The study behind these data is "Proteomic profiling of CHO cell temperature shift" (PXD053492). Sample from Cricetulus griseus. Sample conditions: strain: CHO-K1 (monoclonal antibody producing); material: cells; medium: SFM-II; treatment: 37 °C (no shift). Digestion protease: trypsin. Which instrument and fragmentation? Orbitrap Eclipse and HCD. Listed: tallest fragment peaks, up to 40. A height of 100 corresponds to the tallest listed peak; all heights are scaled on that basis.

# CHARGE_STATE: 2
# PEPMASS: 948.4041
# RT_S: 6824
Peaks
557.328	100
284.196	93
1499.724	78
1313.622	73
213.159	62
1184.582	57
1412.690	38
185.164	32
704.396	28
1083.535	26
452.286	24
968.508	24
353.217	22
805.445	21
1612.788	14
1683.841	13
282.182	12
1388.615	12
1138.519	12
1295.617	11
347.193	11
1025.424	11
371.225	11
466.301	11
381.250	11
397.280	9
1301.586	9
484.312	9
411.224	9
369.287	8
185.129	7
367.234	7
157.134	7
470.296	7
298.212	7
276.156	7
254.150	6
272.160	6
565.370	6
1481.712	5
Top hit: SYDAASYLCDAAFDEVR
Estimated confidence: 0.70
Explained peaks:
1025.42  y9
1138.52  y10
1301.59  y11
1388.62  y12